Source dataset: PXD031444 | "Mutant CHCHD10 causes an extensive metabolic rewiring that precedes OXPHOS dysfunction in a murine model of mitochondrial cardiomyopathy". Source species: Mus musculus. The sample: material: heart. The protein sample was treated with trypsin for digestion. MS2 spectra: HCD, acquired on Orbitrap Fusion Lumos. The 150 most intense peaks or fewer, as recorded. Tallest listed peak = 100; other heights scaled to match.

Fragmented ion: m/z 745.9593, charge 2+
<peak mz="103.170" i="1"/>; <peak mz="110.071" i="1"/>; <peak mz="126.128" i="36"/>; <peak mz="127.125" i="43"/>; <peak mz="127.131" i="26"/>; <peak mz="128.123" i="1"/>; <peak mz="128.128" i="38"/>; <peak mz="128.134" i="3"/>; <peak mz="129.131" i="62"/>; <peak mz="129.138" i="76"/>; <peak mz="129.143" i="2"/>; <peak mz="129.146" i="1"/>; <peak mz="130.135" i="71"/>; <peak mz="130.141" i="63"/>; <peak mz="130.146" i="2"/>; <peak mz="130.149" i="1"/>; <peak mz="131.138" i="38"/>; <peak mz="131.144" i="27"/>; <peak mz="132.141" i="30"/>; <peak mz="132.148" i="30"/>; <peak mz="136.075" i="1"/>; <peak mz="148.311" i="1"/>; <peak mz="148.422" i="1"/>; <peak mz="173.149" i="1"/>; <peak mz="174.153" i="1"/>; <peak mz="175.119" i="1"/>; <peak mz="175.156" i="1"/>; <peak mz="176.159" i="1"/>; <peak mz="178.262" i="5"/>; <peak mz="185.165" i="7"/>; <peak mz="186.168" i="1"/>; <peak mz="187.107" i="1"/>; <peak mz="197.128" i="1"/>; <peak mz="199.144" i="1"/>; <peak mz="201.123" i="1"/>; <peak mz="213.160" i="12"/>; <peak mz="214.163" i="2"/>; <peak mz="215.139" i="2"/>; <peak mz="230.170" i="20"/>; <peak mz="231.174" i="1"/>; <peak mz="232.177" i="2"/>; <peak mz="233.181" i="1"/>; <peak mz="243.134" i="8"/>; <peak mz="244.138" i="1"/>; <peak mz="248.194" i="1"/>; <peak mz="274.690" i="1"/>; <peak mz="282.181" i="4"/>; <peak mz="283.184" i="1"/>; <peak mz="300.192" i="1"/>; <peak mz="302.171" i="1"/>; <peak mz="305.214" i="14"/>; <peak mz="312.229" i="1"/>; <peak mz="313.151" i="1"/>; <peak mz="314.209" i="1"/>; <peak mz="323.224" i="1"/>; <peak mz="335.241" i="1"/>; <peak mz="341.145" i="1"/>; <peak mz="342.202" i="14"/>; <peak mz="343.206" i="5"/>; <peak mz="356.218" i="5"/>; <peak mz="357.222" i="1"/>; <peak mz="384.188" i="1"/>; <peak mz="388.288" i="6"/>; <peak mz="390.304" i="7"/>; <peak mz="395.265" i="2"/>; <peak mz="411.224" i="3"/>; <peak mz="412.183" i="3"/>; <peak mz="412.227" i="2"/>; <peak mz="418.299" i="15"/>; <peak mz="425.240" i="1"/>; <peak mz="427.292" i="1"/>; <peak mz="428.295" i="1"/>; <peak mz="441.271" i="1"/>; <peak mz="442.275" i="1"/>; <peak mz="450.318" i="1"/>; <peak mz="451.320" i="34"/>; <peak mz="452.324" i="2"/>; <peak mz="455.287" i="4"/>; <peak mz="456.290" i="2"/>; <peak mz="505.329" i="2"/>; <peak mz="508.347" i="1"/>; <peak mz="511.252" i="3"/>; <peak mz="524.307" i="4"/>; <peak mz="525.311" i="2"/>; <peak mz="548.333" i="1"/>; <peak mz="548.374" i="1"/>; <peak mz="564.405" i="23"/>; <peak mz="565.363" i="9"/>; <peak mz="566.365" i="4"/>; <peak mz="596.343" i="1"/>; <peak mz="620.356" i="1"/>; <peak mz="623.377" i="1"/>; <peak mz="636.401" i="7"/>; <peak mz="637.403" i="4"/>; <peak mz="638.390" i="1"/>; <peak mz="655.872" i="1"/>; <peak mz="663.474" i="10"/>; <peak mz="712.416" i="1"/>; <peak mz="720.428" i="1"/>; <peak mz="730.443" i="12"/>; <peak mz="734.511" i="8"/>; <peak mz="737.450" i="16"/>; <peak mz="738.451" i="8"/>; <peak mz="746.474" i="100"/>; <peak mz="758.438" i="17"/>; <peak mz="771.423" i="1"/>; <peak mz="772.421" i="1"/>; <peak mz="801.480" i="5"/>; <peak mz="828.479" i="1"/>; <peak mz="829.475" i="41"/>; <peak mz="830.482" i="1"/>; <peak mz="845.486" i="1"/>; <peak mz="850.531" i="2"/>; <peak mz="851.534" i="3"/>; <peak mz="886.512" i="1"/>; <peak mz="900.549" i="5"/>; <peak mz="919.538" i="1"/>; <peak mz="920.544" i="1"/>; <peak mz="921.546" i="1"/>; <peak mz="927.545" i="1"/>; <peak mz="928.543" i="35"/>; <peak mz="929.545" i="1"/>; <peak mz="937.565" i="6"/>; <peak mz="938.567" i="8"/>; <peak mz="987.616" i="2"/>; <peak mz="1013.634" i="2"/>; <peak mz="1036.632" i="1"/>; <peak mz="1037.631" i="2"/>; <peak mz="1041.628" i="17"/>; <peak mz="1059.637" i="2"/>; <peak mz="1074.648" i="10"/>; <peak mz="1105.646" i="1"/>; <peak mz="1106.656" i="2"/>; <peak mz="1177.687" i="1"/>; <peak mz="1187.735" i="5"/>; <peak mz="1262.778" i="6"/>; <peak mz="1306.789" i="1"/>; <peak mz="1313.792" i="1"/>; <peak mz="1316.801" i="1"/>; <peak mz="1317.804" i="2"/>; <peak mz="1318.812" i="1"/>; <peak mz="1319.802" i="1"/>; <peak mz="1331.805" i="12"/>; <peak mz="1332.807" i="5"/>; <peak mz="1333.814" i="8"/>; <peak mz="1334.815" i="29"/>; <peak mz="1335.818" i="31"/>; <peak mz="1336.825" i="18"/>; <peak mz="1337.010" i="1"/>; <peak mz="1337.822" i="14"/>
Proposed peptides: {"VLELVSITANK[TMTpro]": 0.99}
Mods: a TMTpro tag on K11; Calculated mass: 1489.9040 Da; Precursor mass error: +0.0 ppm; Intensity explained: 56%; Backbone bonds with an ion: 9 of 10; Taxon: Mus musculus; Measured neutral mass: 1489.904 Da
Marked peaks:
y1: 451.320
y2: 565.363
y3: 636.401
y4: 737.450
y5: 850.531
y6: 937.565
y7: 1036.632
b2: 213.160
b3: 342.202
b4: 455.287
y2-NH3: 548.333
y4-NH3: 720.428
y6-NH3: 920.544
b6-H2O: 623.377
a2: 185.165
a3: 314.209
a4: 427.292
int. LVS-H2O: 282.181
int. LVS: 300.192
int. SIT: 302.171
int. LEL: 356.218
whole tag: 305.214
tag reporter: 126.128
tag reporter: 127.125
tag reporter: 127.131
tag reporter: 128.123
tag reporter: 128.128
tag reporter: 128.134
tag reporter: 129.131
tag reporter: 129.138
tag reporter: 129.143
tag reporter: 130.135
tag reporter: 130.141
tag reporter: 130.146
tag reporter: 131.138
tag reporter: 131.144
tag reporter: 132.141
tag reporter: 132.148
a2 isotope: 186.168
b2 isotope: 214.163
int. LVS-H2O isotope: 283.184
b3 isotope: 343.206
int. LEL isotope: 357.222
y1 isotope: 452.324
b4 isotope: 456.290
y2 isotope: 566.365
y3 isotope: 637.403
y4 isotope: 738.451
y5 isotope: 851.534
y6-NH3 isotope: 921.546
y7 isotope: 1037.631